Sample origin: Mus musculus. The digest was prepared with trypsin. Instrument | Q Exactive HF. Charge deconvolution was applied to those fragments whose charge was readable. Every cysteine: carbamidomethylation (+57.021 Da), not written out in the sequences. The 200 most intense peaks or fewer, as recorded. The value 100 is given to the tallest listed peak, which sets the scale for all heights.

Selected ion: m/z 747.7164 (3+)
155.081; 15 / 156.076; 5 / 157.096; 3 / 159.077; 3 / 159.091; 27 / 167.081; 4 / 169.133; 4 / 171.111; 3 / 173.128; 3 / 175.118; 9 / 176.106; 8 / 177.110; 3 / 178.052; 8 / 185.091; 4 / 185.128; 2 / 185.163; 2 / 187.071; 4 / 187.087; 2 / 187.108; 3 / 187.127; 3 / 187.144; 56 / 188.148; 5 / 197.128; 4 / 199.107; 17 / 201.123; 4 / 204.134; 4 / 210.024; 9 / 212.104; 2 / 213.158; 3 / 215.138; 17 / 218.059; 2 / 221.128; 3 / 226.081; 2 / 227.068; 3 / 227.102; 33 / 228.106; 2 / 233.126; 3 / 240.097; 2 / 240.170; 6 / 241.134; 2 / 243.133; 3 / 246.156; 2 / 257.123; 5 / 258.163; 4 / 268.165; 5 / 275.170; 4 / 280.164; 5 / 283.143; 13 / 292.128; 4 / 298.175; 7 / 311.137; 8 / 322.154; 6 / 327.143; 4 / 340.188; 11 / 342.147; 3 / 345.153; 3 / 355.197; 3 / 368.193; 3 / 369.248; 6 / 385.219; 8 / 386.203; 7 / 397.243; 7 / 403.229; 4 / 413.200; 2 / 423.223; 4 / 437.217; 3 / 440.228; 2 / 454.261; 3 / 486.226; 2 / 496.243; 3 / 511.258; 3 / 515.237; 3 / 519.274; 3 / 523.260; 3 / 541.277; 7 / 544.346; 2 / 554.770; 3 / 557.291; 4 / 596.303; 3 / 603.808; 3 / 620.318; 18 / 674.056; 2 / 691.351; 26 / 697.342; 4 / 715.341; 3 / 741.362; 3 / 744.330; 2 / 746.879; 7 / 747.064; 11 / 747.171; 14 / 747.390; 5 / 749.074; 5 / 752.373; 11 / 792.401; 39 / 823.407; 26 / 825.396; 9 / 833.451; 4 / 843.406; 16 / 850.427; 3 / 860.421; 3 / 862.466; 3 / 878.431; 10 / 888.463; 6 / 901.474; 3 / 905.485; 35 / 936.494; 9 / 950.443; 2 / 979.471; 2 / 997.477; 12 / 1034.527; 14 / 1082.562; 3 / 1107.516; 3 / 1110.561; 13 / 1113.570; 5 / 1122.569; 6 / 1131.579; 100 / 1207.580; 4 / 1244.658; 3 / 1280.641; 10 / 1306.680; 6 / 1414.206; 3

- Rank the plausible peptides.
  PSLVGCTQPGLPELTATCLAR
Confidence: firm

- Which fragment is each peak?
  - int. PG, 155.081
- a2, 157.096
- b2-18, 167.081
- int. GL, 171.111
- int. SL-28, 173.128
- y1, 175.118
- b2, 185.091
- int. LA, 185.128
- int. LV-28, 185.163
- int. LT-28, 187.144
- int. LT-28 13C, 188.148
- int. LT-18, 197.128
- int. PE-28, 199.107
- int. SL, 201.123
- int. LV, 213.158
- int. LT, 215.138
- int. GC, 218.059
- int. PE, 227.102
- int. PE 13C, 228.106
- int. EL, 243.133
- y2, 246.156
- int. PGL, 268.165
- b3-18, 280.164
- b3, 298.175
- int. LPE, 340.188
- a4, 369.248
- b4, 397.243
- b5, 454.261
- y4, 519.274
- y10-18(2+), 557.291
- y5, 620.318
- y6, 691.351
- b7-18, 697.342
- b7, 715.341
- y7, 792.401
- b8-18, 825.396
- b8, 843.406
- y8-17, 888.463
- y8, 905.485
- b10-18, 979.471
- b10, 997.477
- y9, 1034.527
- a11, 1082.562
- b11, 1110.561
- y10-18, 1113.570
- y10, 1131.579
- y11, 1244.658

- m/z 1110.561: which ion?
  The ion b11 gives the peak at m/z 1110.561; it corresponds to the first 11 residues (PSLVGCTQPGL), charge 1+.

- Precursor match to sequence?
  Calculation gives m/z 747.7171, hence an error of -0.9 ppm.

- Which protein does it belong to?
  Actin-like protein 7B (Actl7b, Q9QY83), residues 308 to 328.